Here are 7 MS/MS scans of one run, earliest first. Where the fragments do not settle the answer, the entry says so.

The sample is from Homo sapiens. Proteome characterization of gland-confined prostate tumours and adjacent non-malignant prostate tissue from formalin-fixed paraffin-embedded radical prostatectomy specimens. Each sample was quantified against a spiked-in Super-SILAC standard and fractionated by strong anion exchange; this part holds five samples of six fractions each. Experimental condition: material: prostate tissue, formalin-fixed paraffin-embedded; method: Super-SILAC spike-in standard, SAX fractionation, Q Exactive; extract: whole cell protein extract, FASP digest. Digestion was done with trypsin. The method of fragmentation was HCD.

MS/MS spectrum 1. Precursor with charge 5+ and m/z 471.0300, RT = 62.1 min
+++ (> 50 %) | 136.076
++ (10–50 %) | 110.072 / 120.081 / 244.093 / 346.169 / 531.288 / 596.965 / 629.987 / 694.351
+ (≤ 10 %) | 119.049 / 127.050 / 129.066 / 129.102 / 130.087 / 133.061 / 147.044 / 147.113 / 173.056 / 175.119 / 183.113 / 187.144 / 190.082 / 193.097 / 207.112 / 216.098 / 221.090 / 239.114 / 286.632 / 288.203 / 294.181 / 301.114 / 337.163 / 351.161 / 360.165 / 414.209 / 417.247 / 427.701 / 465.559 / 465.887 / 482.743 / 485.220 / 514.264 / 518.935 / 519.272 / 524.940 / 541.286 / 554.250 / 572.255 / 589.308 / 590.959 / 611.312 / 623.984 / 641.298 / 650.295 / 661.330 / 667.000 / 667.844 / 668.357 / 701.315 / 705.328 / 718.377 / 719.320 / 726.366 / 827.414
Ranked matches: {"YGN[+0.9840]QVSEHTLGTVHTHSAHFK": "45%", "YGNQ[+0.9840]VSEHTLGTVHTHSAHFK": "30%", "YGNQVSEHTLGTVHTHSAHFK via the M+1 peak": "25%"}
Species: Homo sapiens
Peak annotations, taking the likeliest candidate: imm. H = 110.072 | imm. F = 120.081 | y1-H2O = 129.102 | y1-NH3 = 130.087 | imm. Y = 136.076 | y1 = 147.113 | internal-GN[+0.9840] = 173.056 | a2 = 193.097 | internal-N[+0.9840]Q-CO = 216.098 | b2 = 221.090 | internal-HT = 239.114 | internal-N[+0.9840]Q = 244.093 | y2 = 294.181 | internal-GN[+0.9840]Q = 301.114 | y7²⁺ = 414.209 | y8²⁺ = 482.743 | y14³⁺ = 524.940 | y5 = 589.308 | y16³⁺ = 596.965 | y11²⁺ = 611.312 | y17³⁺ = 629.987 | y12²⁺ = 667.844 | y13²⁺ = 718.377 | y6 = 726.366 | y7 = 827.414

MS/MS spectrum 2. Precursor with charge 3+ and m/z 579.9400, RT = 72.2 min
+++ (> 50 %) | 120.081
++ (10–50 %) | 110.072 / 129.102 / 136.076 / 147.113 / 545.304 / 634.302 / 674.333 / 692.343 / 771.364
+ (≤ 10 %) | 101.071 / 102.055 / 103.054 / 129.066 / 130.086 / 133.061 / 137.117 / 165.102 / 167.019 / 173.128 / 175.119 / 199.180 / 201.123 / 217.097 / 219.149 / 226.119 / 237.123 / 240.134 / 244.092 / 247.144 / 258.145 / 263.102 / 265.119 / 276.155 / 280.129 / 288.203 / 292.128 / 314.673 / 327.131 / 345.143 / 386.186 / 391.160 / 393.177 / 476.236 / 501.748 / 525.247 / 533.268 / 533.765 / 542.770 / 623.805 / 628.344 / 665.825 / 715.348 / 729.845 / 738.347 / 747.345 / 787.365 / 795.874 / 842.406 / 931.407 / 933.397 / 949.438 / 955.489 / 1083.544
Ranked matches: {"FN[+0.9840]QTYQLAHGTAEEK": "98%"}
Species: Homo sapiens
Peak annotations: imm. Q = 101.071 | imm. E = 102.055 | imm. H = 110.072 | imm. F = 120.081 | y1-H2O = 129.102 | y1-NH3 = 130.086 | imm. Y = 136.076 | y1 = 147.113 | internal-TY-CO = 237.123 | internal-N[+0.9840]Q = 244.092 | y2-H2O = 258.145 | b2 = 263.102 | internal-TY = 265.119 | y2 = 276.155 | internal-YQ = 292.128 | internal-N[+0.9840]QT-H2O = 327.131 | internal-N[+0.9840]QT = 345.143 | y7²⁺ = 386.186 | b3 = 391.160 | internal-QTY = 393.177 | y4 = 476.236 | y10-H2O²⁺ = 533.268 | y10-NH3²⁺ = 533.765 | y11²⁺ = 623.805 | y6 = 634.302 | y12-NH3²⁺ = 665.825 | y12²⁺ = 674.333 | y13-NH3²⁺ = 729.845 | y13²⁺ = 738.347 | y7 = 771.364 | b14-H2O²⁺ = 787.365 | y14²⁺ = 795.874 | y8 = 842.406 | b8-H2O = 949.438 | y9 = 955.489 | y10 = 1083.544

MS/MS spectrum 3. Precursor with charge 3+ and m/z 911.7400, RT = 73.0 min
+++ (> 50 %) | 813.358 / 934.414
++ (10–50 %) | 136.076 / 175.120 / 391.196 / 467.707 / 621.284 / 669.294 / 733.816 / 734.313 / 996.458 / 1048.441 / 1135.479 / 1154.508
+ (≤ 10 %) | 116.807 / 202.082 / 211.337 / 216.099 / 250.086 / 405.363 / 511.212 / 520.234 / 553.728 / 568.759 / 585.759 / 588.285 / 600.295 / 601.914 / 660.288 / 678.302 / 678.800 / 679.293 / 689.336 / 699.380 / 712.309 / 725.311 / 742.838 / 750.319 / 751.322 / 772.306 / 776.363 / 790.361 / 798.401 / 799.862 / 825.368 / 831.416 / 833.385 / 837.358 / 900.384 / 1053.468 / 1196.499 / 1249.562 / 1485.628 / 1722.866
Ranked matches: {"RGPNYTSGYGTNSELSNPSETESER via the M+1 peak": "70%", "RGPNYTSGYGTN[+0.9840]SELSNPSETESER": "20%"}
Species: Homo sapiens
Peak annotations, taking the likeliest candidate: imm. Y = 136.076 | y1 = 175.120 | internal-NS = 202.082 | internal-TN = 216.099 | y3 = 391.196 | y8²⁺ = 467.707 | y4 = 520.234 | b11-H2O²⁺ = 568.759 | b5 = 588.285 | y5 = 621.284 | b13-H2O²⁺ = 669.294 | b13²⁺ = 678.302 | b13²⁺ iso1 = 678.800 | b6 = 689.336 | b14-H2O²⁺ = 733.816 | b14-NH3²⁺ = 734.313 | y6 = 750.319 | y6 iso1 = 751.322 | b7 = 776.363 | b15-H2O²⁺ = 790.361 | b8 = 833.385 | y7 = 837.358 | y8 = 934.414 | b9 = 996.458 | y9 = 1048.441 | b10 = 1053.468 | y10 = 1135.479 | b11 = 1154.508

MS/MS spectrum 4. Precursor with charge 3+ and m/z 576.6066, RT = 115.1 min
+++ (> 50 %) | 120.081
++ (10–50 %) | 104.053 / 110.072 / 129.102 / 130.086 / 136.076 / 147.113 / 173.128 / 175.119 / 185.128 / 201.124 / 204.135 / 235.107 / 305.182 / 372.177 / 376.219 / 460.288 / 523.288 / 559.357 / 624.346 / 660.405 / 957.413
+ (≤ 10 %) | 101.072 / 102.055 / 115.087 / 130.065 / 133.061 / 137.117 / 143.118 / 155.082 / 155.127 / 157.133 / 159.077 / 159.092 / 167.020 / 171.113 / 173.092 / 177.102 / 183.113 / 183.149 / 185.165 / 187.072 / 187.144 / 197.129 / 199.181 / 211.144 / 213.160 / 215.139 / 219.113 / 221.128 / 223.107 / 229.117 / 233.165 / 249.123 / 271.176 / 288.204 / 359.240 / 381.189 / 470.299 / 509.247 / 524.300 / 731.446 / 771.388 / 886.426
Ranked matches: {"GSVHQN[+0.9840]FADFTFATGK": "95%"}
Species: Homo sapiens
Peak annotations: imm. Q = 101.072 | imm. H = 110.072 | imm. F = 120.081 | y1-H2O = 129.102 | y1-NH3 = 130.086 | y1 = 147.113 | y2 = 204.135 | y3 = 305.182 | y4 = 376.219 | b4 = 381.189 | b5 = 509.247 | y5 = 523.288 | y8 = 886.426 | b9 = 957.413

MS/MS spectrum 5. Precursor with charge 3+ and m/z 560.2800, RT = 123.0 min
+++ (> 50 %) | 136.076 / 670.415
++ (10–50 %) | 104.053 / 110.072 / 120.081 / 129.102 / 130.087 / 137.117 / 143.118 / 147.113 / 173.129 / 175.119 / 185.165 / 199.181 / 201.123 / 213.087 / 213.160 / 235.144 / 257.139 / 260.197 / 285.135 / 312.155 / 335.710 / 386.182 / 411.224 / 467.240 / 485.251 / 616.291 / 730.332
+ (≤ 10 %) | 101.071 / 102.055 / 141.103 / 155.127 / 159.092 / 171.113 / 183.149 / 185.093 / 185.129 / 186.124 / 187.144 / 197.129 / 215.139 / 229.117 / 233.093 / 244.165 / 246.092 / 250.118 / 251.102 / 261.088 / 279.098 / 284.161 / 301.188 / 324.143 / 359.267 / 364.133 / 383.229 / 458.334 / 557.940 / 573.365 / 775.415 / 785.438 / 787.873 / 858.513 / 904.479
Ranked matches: {"HFTVMNYDPDVVLK via the M+1 peak": "90%"}
Species: Homo sapiens
Peak annotations: imm. M = 104.053 | imm. H = 110.072 | imm. F = 120.081 | y1-H2O = 129.102 | y1-NH3 = 130.087 | imm. Y = 136.076 | y1 = 147.113 | internal-TV-CO = 173.129 | internal-DP-CO = 185.093 | internal-VL-CO = 185.165 | internal-TV = 201.123 | internal-DP = 213.087 | internal-VL = 213.160 | internal-MN = 246.092 | internal-YD-CO = 251.102 | a2 = 257.139 | y2 = 260.197 | internal-YD = 279.098 | b2 = 285.135 | internal-PDV = 312.155 | y6²⁺ = 335.710 | y3 = 359.267 | b3 = 386.182 | internal-PDVV = 411.224 | y4 = 458.334 | b4-H2O = 467.240 | b4 = 485.251 | y5 = 573.365 | b5 = 616.291 | y6 = 670.415 | b6 = 730.332 | y7 = 785.438

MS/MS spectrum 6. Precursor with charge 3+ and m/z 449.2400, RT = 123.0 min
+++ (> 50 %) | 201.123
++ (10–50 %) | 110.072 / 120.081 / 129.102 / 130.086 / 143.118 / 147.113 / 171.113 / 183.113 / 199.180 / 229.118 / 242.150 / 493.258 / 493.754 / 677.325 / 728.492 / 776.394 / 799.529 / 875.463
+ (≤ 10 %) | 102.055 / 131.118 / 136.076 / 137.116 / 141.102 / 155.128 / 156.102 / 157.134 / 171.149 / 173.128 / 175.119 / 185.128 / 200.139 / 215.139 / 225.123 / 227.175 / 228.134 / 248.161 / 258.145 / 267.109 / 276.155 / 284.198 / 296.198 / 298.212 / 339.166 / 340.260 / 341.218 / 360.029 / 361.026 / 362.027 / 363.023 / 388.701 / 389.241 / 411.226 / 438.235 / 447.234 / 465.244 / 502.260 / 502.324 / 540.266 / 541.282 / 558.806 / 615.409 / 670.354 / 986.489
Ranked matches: {"DLIQVVHEYTK via the M+1 peak": "90%"}
Species: Homo sapiens
Peak annotations: imm. E = 102.055 | imm. H = 110.072 | y1-H2O = 129.102 | y1-NH3 = 130.086 | imm. Y = 136.076 | y1 = 147.113 | internal-LI-CO = 199.180 | internal-QV-CO = 200.139 | a2 = 201.123 | internal-LI = 227.175 | internal-QV = 228.134 | b2 = 229.118 | internal-IQ = 242.150 | y2 = 248.161 | internal-HE = 267.109 | y5²⁺ = 339.166 | internal-IQV = 341.218 | y6²⁺ = 388.701 | y3 = 411.226 | y7²⁺ = 438.235 | internal-VVHE = 465.244 | y8-H2O²⁺ = 493.258 | y8-NH3²⁺ = 493.754 | y8²⁺ = 502.260 | y4 = 540.266 | y9²⁺ = 558.806 | y5 = 677.325 | y6 = 776.394 | y7 = 875.463 | y8-NH3 = 986.489

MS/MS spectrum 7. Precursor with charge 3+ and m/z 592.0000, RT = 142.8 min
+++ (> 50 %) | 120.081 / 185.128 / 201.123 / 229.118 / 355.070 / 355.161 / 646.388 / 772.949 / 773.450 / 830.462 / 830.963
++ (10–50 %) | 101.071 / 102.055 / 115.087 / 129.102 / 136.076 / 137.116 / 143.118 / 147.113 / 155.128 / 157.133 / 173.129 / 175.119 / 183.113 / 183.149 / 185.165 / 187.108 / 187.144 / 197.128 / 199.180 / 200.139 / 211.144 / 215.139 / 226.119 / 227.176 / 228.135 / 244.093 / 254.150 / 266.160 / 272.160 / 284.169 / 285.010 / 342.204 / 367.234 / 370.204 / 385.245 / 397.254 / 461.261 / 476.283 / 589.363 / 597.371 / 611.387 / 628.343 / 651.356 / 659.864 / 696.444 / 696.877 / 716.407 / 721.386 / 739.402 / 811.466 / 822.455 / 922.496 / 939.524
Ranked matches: {"LDLIRPGSFQGLTSLR via the M+1 peak": "90%"}
Species: Homo sapiens
Peak annotations: imm. Q = 101.071 | imm. F = 120.081 | y1 = 175.119 | a2 = 201.123 | b2 = 229.118 | internal-GLT-H2O = 254.150 | internal-GLT = 272.160 | b3 = 342.204 | y8²⁺ = 461.261 | y4 = 476.283 | y5 = 589.363 | b5 = 611.387 | y6 = 646.388 | y12-NH3²⁺ = 651.356 | y12²⁺ = 659.864 | y13²⁺ = 716.407 | y14²⁺ = 772.949 | y14²⁺ iso1 = 773.450 | y15²⁺ = 830.462 | y15²⁺ iso1 = 830.963